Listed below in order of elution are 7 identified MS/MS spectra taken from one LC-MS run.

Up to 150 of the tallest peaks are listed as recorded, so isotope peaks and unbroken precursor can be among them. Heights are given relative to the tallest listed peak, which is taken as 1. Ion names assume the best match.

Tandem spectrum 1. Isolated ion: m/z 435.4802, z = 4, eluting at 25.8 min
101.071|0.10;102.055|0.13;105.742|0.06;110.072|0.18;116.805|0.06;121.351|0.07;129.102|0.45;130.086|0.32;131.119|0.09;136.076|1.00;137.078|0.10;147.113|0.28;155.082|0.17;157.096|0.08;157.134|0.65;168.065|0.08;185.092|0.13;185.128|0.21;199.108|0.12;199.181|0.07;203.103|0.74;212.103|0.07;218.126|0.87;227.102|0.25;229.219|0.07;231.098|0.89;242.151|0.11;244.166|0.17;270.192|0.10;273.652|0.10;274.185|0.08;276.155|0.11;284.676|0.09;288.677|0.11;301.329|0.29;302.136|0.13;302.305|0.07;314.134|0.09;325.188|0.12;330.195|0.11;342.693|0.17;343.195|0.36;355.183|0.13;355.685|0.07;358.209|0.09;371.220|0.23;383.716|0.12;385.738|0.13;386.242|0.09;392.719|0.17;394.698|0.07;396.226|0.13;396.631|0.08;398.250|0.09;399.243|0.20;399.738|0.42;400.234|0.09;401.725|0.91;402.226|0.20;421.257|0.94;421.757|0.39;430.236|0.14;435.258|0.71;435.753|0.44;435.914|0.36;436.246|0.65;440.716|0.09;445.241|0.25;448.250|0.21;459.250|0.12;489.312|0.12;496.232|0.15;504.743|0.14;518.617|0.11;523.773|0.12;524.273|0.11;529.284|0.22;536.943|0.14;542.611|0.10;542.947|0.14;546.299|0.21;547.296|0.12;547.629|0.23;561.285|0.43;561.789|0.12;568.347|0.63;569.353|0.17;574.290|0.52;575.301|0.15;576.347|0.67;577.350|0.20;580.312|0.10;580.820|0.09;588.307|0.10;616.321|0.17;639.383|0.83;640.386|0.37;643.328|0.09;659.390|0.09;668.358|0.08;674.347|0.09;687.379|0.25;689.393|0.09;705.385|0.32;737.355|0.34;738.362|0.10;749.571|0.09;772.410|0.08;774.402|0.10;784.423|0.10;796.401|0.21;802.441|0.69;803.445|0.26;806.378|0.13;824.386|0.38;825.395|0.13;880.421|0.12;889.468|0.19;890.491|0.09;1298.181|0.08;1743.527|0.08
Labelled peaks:
ion	m/z
y(1)	147.113
y(4)	489.312
y(5)	576.347
y(5) 2+	288.677
y(6)	705.385
y(7)	802.441
y(7) 2+	401.725
y(8)	889.468
y(8) 2+	445.241
y(15) 3+	542.611
b(6)	588.307
b(7)	687.379
y(1)-H2O	129.102
y(1)-NH3	130.086
y(7)-H2O	784.423
y(7)-H2O 2+	392.719
int. SPE	314.134
imm E	102.055
imm Y	136.076
imm Y isotope	137.078
y(7) 2+ isotope	402.226
y(15) 3+ isotope	542.947
y(5) isotope	577.350
y(7) isotope	803.445
Rank 1: IGSRSSVYSPESSVRK
Certainty: 90%
Modified residues: none
Molecular formula: C73H123N23O26
From protein: Inositol hexakisphosphate and diphosphoinositol-pentakisphosphate kinase 1 (Ppip5k1, A2ARP1)
Species: Mus musculus
Residues whose order the peaks leave open: G2-S6, S13-R15

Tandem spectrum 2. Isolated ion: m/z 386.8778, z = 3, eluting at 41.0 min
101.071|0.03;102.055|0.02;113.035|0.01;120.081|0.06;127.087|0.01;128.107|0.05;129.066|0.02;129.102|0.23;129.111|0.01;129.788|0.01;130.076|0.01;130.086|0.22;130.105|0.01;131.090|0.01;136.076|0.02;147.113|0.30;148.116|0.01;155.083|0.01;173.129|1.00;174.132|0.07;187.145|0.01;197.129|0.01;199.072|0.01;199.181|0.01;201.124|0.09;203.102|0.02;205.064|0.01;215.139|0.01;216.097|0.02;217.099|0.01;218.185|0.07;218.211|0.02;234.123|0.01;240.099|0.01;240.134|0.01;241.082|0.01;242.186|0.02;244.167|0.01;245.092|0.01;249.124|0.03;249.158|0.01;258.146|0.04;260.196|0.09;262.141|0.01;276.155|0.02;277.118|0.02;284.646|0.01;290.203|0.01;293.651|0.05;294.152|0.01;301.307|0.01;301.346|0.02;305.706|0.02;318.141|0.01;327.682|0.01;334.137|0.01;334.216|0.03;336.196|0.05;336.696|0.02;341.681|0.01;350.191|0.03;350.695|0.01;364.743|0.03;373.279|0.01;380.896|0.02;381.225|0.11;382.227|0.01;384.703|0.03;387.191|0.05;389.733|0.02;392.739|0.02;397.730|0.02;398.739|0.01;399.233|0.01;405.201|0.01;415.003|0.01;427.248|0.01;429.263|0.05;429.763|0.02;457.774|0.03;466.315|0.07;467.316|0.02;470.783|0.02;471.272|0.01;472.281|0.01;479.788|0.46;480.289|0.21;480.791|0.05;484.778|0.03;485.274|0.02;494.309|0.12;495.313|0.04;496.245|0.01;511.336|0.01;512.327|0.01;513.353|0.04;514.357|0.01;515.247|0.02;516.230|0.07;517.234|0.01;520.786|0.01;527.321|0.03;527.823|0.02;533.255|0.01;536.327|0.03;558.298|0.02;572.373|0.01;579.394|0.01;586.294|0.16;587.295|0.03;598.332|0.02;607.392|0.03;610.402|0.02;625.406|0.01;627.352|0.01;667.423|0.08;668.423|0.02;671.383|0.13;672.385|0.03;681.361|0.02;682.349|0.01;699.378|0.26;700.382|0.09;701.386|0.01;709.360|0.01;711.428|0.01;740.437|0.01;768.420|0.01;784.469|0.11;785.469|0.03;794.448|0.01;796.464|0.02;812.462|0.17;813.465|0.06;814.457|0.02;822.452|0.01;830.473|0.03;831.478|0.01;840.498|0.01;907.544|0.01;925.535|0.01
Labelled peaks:
ion	m/z
y(1)	147.113
y(2)	260.196
y(4)	513.353
y(5)	610.402
y(5) 2+	305.706
y(6)	667.423
y(6) 2+	334.216
y(7)	796.464
y(7) 2+	398.739
b(2)	216.097
y(1)-H2O	129.102
y(1)-NH3	130.086
y(2)-H2O	242.186
y(7)-H2O 2+	389.733
y(8)-H2O	925.535
y(9)-NH3 2+	520.786
b(2)-NH3	199.072
imm E	102.055
imm F	120.081
y(1)-NH3 isotope	131.090
y(1) isotope	148.116
y(4) isotope	514.357
y(6) isotope	668.423
Rank 1: TNFEGPPRLK
Certainty: 90%
Modified residues: none
Molecular formula: C52H83N15O15
From protein: Fibronectin type III and SPRY domain-containing protein 1 (Fsd1, Q7TPM6)
Species: Mus musculus
Residues whose order the peaks leave open: T1-N2, P7-R8

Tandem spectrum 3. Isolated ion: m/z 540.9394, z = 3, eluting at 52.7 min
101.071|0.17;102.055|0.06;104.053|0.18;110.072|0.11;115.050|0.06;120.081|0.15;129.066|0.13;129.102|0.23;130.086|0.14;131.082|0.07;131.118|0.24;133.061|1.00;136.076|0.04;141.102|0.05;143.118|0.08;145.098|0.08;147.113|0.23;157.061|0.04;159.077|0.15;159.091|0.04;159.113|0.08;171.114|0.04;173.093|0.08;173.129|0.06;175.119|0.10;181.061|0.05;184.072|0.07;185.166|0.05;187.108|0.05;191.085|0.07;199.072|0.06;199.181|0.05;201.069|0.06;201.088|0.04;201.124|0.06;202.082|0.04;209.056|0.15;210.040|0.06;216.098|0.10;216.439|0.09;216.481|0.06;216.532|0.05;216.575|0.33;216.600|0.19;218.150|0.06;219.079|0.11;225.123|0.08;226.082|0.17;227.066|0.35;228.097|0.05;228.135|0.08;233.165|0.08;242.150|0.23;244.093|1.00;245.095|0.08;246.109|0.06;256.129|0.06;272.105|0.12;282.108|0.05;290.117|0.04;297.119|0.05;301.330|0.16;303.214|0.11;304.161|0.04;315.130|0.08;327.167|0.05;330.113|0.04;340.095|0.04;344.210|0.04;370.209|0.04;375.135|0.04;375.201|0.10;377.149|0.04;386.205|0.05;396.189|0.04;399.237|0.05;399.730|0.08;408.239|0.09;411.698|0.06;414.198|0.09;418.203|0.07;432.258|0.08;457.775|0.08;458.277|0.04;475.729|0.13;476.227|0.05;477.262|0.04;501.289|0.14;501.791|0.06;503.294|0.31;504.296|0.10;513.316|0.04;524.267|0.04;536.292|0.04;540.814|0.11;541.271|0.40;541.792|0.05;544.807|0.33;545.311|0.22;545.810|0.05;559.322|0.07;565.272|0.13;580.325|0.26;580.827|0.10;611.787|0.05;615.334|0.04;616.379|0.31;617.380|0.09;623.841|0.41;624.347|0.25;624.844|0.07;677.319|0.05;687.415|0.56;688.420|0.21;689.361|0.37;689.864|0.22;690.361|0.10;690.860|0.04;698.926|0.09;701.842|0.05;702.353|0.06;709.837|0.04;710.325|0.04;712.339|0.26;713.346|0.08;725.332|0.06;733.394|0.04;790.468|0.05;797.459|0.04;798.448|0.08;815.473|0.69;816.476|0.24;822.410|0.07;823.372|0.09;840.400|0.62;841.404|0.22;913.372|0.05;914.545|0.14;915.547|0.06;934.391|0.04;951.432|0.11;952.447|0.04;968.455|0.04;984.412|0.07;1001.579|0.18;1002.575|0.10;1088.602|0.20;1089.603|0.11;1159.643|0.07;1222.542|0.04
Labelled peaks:
ion	m/z
y(1)	147.113
y(2)	303.214
y(3)	432.258
y(4)	503.294
y(5)	616.379
y(6)	687.415
y(6) 2+	344.210
y(7)	815.473
y(7) 2+	408.239
y(8)	914.545
y(8) 2+	457.775
y(9)	1001.579
y(9) 2+	501.289
y(10)	1088.602
y(10) 2+	544.807
y(11)	1159.643
y(11) 2+	580.325
y(12) 2+	623.841
y(13) 2+	689.361
b(2)	244.093
b(3)	375.135
b(9)	934.391
y(1)-H2O	129.102
y(1)-NH3	130.086
y(7)-H2O	797.459
y(7)-NH3	798.448
y(7)-H2O 2+	399.237
y(7)-NH3 2+	399.730
y(10)-NH3 2+	536.292
y(12)-NH3 2+	615.334
b(2)-H2O	226.082
b(2)-NH3	227.066
a(2)	216.098
int. SA-CO	131.082
int. SA	159.077
int. SV-CO	159.113
int. AE-CO	173.093
int. SV	187.108
int. MS-CO	191.085
int. MS-H2O	201.069
int. AE	201.088
int. MS	219.079
int. SAS-H2O	228.097
int. VQ	228.135
int. SAS	246.109
int. MSA-H2O	272.105
int. MSA	290.117
int. MSAS	377.149
int. SVQA	386.205
imm Q	101.071
imm E	102.055
imm M	104.053
b(2) isotope	245.095
y(8) 2+ isotope	458.277
y(9) 2+ isotope	501.791
y(4) isotope	504.296
y(10) 2+ isotope	545.311
y(10) 2+ 2nd isotope	545.810
y(11) 2+ isotope	580.827
y(5) isotope	617.380
y(12) 2+ isotope	624.347
y(12) 2+ 2nd isotope	624.844
y(6) isotope	688.420
y(13) 2+ isotope	689.864
y(13) 2+ 2nd isotope	690.361
y(13) 2+ 3rd isotope	690.860
y(7) isotope	816.476
y(8) isotope	915.547
y(9) isotope	1002.575
y(10) isotope	1089.603
Rank 1: DQMSASSVQALAERK
Certainty: 99%
Modified residues: none
Molecular formula: C65H113N21O25S
From protein: Syntaxin-6 (Stx6, Q9JKK1)
Species: Mus musculus
Residues whose order the peaks leave open: D1-Q2

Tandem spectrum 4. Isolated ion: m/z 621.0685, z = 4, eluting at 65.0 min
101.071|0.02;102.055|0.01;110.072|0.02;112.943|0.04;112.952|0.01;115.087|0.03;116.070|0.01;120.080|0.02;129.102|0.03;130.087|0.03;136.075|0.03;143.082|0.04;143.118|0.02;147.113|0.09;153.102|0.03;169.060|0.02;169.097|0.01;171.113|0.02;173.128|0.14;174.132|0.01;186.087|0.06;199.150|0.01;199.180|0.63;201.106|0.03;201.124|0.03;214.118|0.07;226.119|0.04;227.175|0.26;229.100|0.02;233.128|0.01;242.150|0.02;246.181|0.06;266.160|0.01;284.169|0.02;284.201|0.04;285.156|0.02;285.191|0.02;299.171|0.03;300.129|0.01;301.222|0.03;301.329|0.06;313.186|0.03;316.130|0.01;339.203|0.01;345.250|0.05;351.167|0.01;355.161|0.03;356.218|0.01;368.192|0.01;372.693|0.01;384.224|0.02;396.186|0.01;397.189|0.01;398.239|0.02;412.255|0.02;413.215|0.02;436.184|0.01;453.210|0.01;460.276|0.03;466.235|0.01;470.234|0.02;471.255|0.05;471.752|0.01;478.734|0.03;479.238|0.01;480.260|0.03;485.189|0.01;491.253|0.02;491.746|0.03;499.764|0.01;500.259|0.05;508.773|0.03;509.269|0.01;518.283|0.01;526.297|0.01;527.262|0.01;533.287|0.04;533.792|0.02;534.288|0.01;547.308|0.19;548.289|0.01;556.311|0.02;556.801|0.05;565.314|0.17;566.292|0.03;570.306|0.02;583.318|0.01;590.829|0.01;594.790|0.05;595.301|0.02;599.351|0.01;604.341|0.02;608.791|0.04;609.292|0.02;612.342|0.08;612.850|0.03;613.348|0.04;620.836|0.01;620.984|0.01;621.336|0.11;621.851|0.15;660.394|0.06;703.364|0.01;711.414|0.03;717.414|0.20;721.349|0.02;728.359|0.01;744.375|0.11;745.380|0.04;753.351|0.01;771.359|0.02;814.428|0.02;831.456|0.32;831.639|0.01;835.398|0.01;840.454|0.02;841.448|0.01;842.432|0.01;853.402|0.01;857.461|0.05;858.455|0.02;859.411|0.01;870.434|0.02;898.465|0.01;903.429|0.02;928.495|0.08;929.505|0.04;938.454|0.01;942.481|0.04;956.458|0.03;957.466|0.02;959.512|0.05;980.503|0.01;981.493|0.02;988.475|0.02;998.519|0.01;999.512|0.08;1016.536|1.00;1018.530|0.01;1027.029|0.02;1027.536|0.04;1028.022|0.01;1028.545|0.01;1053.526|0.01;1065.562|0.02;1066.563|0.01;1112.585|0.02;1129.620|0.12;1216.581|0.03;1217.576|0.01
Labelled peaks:
ion	m/z
y(1)	147.113
y(2)	284.169
y(6)	612.342
y(7)	711.414
y(8)	840.454
y(10)	1065.562
y(10) 2+	533.287
y(19) 2+	1027.029
b(2)	201.124
y(1)-H2O	129.102
y(1)-NH3	130.087
y(2)-H2O	266.160
y(19)-NH3 2+	1018.530
a(2)	173.128
imm Q	101.071
imm E	102.055
imm H	110.072
imm Y	136.075
a(2) isotope	174.132
y(10) 2+ isotope	533.792
y(6) isotope	613.348
y(19) 2+ isotope	1027.536
y(10) isotope	1066.563
Rank 1: SLPMSVVNRGDPYPQEVGATVHK
Certainty: 90%
Modified residues: none
Molecular formula: C108H173N31O34S
From protein: Ferrochelatase, mitochondrial (Fech, P22315)
Species: Mus musculus
Residues whose order the peaks leave open: S1-L2, P3-M4, S5-Y13, P14-Q15, G18-V21
Another precursor seems to contribute: AAAVALPEEELK [z=2] - b(2) 143.082, b(3) 214.118, b(4) 313.186, b(5) 384.224, y(4) 518.283, y(6) 744.375, y(7) 857.461, y(8) 928.495, b(10) 981.493

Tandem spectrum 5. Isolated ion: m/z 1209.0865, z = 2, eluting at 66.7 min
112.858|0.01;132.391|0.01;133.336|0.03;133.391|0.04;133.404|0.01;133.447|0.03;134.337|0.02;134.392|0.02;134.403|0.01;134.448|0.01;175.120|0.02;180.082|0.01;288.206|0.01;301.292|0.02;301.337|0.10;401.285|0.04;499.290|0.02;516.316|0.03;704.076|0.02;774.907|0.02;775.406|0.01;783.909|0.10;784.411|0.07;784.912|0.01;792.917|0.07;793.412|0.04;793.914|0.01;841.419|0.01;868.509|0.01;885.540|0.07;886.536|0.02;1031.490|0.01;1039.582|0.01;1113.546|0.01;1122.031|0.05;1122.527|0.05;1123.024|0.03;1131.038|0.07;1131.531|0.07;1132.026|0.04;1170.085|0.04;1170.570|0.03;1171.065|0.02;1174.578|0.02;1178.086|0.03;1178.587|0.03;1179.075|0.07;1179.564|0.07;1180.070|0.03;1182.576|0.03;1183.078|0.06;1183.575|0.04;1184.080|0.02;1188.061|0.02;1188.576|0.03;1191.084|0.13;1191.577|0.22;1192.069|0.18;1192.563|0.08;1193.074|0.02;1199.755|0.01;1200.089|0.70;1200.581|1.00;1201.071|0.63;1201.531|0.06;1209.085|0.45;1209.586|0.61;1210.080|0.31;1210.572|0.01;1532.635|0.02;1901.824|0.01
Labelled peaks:
ion	m/z
y(1)	175.120
y(2)	288.206
y(3)	401.285
y(4)	516.316
y(7)	885.540
y(14) 2+	792.917
y(21) 2+	1131.038
b(11)	1031.490
b(16)	1532.635
b(19)	1901.824
b(22) 2+	1122.031
y(4)-NH3	499.290
y(7)-NH3	868.509
y(9)-H2O	1039.582
y(14)-H2O 2+	783.909
y(15)-H2O 2+	841.419
parent-H2O 2+	1200.089
parent 2+	1209.085
y(14)-H2O 2+ isotope	784.411
y(14)-H2O 2+ 2nd isotope	784.912
y(14) 2+ isotope	793.412
y(14) 2+ 2nd isotope	793.914
y(7) isotope	886.536
b(22) 2+ isotope	1122.527
b(22) 2+ 2nd isotope	1123.024
y(21) 2+ isotope	1131.531
y(21) 2+ 2nd isotope	1132.026
parent-H2O 2+ isotope	1200.581
parent 2+ isotope	1209.586
parent 2+ 2nd isotope	1210.080
parent 2+ 3rd isotope	1210.572
Rank 1: GVSGSCNIDVVCPEGDGRRDIIR
Certainty: 90%
Modified residues: none
Molecular formula: C97H165N33O35S2
From protein: Protease 1 (P15636)
Species: Achromobacter lyticus
Residues whose order the peaks leave open: G1-V2, S3-D9, C12-D16, G17-R19

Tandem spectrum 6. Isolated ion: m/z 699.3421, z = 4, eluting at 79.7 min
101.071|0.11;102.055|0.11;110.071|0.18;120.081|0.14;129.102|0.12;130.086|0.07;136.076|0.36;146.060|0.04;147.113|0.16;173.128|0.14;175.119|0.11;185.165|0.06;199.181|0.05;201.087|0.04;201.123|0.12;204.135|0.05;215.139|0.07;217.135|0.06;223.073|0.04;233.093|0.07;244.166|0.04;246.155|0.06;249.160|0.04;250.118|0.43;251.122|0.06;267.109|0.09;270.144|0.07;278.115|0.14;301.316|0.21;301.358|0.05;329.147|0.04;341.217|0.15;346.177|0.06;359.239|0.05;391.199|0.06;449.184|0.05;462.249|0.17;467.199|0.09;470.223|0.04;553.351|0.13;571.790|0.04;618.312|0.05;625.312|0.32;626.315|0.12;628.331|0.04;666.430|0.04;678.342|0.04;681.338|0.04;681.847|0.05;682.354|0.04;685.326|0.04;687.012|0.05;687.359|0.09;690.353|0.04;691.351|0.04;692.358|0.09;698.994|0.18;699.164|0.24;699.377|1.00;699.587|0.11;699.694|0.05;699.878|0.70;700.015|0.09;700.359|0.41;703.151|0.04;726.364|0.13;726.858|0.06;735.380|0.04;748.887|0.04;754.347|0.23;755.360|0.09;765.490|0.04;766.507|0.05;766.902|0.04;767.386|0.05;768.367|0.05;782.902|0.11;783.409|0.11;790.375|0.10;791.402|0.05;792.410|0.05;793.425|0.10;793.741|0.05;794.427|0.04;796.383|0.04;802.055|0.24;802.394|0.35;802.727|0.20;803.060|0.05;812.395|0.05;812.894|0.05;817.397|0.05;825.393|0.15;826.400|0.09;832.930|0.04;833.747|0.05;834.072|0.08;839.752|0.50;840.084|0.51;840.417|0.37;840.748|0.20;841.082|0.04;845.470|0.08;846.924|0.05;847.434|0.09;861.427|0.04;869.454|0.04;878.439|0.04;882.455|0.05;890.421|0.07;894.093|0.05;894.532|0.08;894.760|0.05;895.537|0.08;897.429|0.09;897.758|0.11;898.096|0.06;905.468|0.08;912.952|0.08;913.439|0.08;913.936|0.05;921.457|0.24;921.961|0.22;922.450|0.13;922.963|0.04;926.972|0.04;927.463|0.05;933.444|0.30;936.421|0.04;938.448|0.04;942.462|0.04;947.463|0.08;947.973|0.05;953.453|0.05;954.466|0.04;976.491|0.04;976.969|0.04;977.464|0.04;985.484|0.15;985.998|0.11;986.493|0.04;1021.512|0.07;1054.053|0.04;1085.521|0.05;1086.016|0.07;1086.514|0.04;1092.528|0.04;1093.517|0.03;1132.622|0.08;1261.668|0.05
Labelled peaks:
ion	m/z
y(1)	175.119
y(2)	246.155
y(3)	359.239
y(4)	462.249
y(5)	625.312
y(6)	754.347
y(7)	825.393
y(8)	953.453
y(17) 3+	687.012
y(19) 3+	768.367
y(20) 3+	802.055
y(21) 3+	839.752
y(22) 3+	894.093
b(2)	278.115
b(3)	391.199
b(12) 2+	766.902
b(15) 2+	921.457
b(16) 2+	985.484
b(18) 2+	1085.521
y(8)-NH3	936.421
y(17)-NH3 2+	1021.512
b(15)-NH3 2+	912.952
b(16)-H2O 2+	976.491
b(16)-NH3 2+	976.969
a(2)	250.118
int. QAE	329.147
imm Q	101.071
imm E	102.055
imm Y	136.076
a(2) isotope	251.122
y(5) isotope	626.315
y(20) 3+ isotope	802.394
y(20) 3+ 2nd isotope	802.727
y(20) 3+ 3rd isotope	803.060
y(7) isotope	826.400
y(21) 3+ isotope	840.084
y(21) 3+ 2nd isotope	840.417
y(21) 3+ 3rd isotope	840.748
b(15) 2+ isotope	921.961
b(16)-NH3 2+ isotope	977.464
b(18) 2+ isotope	1086.016
b(18) 2+ 2nd isotope	1086.514
Rank 1: NYITEDELRRELPPDQAEYCIAR
Certainty: 99%
Modified residues: none
Molecular formula: C120H188N34O41S
From protein: Alpha-actinin-1 (Actn1, Q7TPR4)
Species: Mus musculus
Residues whose order the peaks leave open: E5-D6, E7-L12, P13-D15

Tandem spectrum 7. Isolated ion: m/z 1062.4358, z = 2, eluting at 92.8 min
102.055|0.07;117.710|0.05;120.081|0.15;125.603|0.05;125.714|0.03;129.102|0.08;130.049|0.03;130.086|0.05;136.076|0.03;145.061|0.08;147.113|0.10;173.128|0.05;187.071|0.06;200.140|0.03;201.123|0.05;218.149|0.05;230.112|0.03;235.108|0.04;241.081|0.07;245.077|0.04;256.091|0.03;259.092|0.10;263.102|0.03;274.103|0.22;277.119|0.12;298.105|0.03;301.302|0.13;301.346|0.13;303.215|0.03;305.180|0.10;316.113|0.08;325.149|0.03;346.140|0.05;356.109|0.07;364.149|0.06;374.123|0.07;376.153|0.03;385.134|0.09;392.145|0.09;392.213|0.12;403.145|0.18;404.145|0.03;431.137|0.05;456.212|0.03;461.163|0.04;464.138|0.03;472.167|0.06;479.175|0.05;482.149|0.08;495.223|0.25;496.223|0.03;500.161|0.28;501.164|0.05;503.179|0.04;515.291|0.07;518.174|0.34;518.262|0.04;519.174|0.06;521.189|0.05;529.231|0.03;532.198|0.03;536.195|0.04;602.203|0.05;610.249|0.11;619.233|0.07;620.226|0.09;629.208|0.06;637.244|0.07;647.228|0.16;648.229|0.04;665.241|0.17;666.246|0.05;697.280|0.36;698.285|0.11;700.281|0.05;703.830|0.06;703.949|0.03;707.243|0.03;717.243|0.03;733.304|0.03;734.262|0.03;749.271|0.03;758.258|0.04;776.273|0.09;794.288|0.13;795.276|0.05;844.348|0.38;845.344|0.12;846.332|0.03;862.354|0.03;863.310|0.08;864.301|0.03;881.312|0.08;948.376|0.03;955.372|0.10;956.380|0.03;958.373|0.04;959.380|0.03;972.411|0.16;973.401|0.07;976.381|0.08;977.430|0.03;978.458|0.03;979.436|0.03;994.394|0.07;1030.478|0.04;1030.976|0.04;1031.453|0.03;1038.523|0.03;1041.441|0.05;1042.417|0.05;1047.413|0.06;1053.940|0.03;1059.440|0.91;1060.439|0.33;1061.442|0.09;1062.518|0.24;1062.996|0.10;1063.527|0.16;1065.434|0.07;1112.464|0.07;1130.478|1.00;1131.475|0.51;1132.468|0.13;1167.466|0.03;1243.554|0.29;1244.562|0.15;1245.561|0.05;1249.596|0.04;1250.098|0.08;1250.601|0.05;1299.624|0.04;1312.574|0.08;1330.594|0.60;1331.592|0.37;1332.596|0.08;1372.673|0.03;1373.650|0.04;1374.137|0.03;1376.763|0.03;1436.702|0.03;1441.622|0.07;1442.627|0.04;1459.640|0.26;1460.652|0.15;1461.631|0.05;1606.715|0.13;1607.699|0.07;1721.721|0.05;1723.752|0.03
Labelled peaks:
ion	m/z
y(1)	147.113
y(2)	218.149
y(3)	305.180
y(4)	392.213
y(5)	495.223
y(6)	610.249
y(7)	697.280
y(8)	844.348
y(9)	972.411
y(10)	1059.440
y(11)	1130.478
y(12)	1243.554
y(13)	1330.594
y(14)	1459.640
y(15)	1606.715
y(16)	1721.721
b(2)	145.061
b(3)	274.103
b(4)	403.145
b(5)	518.174
b(6)	665.241
b(7)	794.288
b(8)	881.312
b(9)	994.394
b(10)	1065.434
y(1)-H2O	129.102
y(1)-NH3	130.086
y(2)-H2O	200.140
y(2)-NH3	201.123
y(9)-NH3	955.372
y(10)-H2O	1041.441
y(10)-NH3	1042.417
y(11)-H2O	1112.464
y(13)-H2O	1312.574
y(14)-H2O	1441.622
b(3)-H2O	256.091
b(4)-H2O	385.134
b(5)-H2O	500.161
b(6)-H2O	647.228
b(7)-H2O	776.273
b(8)-H2O	863.310
b(9)-H2O	976.381
b(10)-H2O	1047.413
a(6)	637.244
parent-NH3 2+	1053.940
int. GE	187.071
int. FS	235.108
int. EE-H2O	241.081
int. ED	245.077
int. EE	259.092
int. DF	263.102
int. FE	277.119
int. GEE-H2O	298.105
int. GEE	316.113
int. FES-H2O	346.140
int. FES	364.149
int. EDF	392.145
int. GEED	431.137
int. DFES	479.175
int. EEDF	521.189
imm E	102.055
imm F	120.081
b(4) isotope	404.145
y(5) isotope	496.223
b(5)-H2O isotope	501.164
b(5) isotope	519.174
b(6)-H2O isotope	648.229
b(6) isotope	666.246
y(7) isotope	698.285
y(8) isotope	845.344
y(9)-NH3 isotope	956.380
y(10) isotope	1060.439
y(10) 2nd isotope	1061.442
y(11) isotope	1131.475
y(11) 2nd isotope	1132.468
y(12) isotope	1244.562
y(12) 2nd isotope	1245.561
y(13) isotope	1331.592
y(13) 2nd isotope	1332.596
y(14)-H2O isotope	1442.627
y(14) isotope	1460.652
Rank 1: SGEEDFESLASQFSDCSSAK
Certainty: 99%
Modified residues: none
Molecular formula: C87H130N22O38S
Residues whose order the peaks leave open: S1-G2

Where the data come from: Organism: Mus musculus. Recorded for this sample: strain: C57BL/10J; extract: SDS lysate, MED FASP LysC and trypsin digest. Protein digestion was performed with trypsin. The peptide ions were fragmented by HCD; the mass spectrometer was Q Exactive HF.